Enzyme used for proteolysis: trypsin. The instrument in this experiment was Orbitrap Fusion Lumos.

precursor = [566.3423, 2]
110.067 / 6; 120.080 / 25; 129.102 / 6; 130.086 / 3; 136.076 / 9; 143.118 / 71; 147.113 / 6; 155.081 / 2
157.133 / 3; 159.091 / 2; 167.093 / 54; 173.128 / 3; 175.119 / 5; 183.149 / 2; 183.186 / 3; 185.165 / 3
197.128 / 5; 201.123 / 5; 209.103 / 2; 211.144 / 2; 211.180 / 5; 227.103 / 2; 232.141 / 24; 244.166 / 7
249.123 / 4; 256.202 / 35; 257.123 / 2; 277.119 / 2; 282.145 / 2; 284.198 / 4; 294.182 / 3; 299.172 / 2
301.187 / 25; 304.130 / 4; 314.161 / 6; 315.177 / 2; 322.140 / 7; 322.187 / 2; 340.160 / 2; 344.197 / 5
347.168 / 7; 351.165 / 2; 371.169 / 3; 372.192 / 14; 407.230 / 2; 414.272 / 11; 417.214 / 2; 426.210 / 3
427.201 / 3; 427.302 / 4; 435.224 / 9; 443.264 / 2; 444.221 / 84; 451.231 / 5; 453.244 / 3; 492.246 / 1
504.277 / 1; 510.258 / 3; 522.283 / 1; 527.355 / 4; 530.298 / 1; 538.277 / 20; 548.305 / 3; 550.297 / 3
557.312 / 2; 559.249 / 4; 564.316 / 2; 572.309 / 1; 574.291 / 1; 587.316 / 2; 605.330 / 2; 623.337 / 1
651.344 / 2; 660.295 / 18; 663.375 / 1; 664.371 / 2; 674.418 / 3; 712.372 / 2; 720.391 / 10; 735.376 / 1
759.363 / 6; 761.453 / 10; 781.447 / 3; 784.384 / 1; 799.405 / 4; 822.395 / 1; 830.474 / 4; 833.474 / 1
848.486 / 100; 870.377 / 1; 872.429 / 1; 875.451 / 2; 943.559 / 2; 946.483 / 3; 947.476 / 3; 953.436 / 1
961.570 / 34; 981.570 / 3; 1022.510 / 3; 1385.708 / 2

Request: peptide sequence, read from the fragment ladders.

The precursor at m/z 566.3423, charge 2+, has a neutral mass of 1130.670 Da.

y series, read from the C-terminus, starting from water plus a proton (19.018):
y1 147.113: +128.095 = K
y2 244.166: +97.053 = P
y3 301.187: +57.021 = G
y4 414.272: +113.085 = L/I
y5 527.355: +113.083 = L/I
y6 674.418: +147.063 = F
y7 761.453: +87.035 = S
y8 848.486: +87.033 = S
y9 961.570: +113.084 = L/I
Mass difference, last y ion to MH+: 170.11 = L/I with the terminal +57.02

b series, read from the N-terminus, beginning at a proton (1.007):
b ion 284.198: +283.191 = a gap, left open
b ion 605.330: +321.132 = a gap, left open

(cam)-IISSFLIGPK is the matched peptide, and its calculated mass is 1130.670 Da. The mass differences alone cannot distinguish L from I.

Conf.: 0.90
What each peak is: Imm-F 120.080 | y1-H2O 129.102 | y1-NH3 130.086 | a1 143.118 | y1 147.113 | internal GP 155.081 | internal IS-CO 173.128 | internal IS 201.123 | y2 244.166 | a2 256.202 | b2 284.198 | y3 301.187 | internal SSF-H2O 304.130 | internal SSF 322.140 | y4 414.272 | internal ISSF 435.224 | y5 527.355 | b5-H2O 587.316 | b5 605.330 | y6 674.418 | y7 761.453 | y8-H2O 830.474 | y8 848.486 | y9-H2O 943.559 | y9 961.570